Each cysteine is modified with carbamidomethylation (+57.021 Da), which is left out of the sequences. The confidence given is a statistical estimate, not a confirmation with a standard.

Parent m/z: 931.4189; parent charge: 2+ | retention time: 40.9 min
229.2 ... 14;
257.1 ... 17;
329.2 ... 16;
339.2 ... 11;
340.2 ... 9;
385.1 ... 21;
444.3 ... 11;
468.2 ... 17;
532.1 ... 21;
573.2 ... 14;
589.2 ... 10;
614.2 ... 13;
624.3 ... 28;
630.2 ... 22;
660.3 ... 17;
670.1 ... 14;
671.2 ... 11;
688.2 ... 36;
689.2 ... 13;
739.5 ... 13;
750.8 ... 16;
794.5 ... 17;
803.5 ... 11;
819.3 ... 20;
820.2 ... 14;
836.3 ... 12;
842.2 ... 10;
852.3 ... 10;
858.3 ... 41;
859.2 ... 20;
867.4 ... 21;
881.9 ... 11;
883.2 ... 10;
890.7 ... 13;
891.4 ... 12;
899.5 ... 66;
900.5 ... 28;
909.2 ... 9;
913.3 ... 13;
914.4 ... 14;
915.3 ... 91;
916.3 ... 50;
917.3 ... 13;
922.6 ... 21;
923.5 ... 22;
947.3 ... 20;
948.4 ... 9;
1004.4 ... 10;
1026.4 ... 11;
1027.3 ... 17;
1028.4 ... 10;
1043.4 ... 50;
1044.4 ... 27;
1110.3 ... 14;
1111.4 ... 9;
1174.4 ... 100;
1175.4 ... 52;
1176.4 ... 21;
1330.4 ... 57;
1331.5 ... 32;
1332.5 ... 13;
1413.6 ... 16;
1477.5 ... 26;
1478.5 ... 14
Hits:
* AGGAQM[+15.9949]GVMQGPMGPM[+15.9949]GPR 75%
* AGGAQM[+15.9949]GVMQGPM[+15.9949]GPMGPR 15%
Assignments for the leading candidate:
mz,ion
1174.4,y11
915.3,y9
1330.4,y13
1175.4,y11 isotope
916.3,y9 isotope
1043.4,y10
858.3,y8
688.2,b8
1331.5,y13 isotope
1044.4,y10 isotope
1477.5,y14
630.2,y6
867.4,y17++
532.1,b6
385.1,b5
859.2,y8 isotope
947.3,b10
819.3,b9
660.3,a8
257.1,b4
329.2,y3
573.2,y5
670.1,b8-H2O
1478.5,y14 isotope
689.2,b8 isotope
739.5,y14++
1026.4,y10-NH3
803.5,y15++
589.2,b7
1004.4,b11
948.4,b10 isotope

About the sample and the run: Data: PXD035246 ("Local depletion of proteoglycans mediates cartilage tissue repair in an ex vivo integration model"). Sample species: Sus scrofa domesticus. Experimental condition: material: articular cartilage explant; medium: SILAC DMEM with 10% dialyzed FBS, heavy arginine and lysine. Enzymatic digestion was performed using trypsin. Fragment spectra were generated by HCD and measured on Orbitrap Fusion Lumos. The fragment scans are low resolution (about ±0.5 m/z).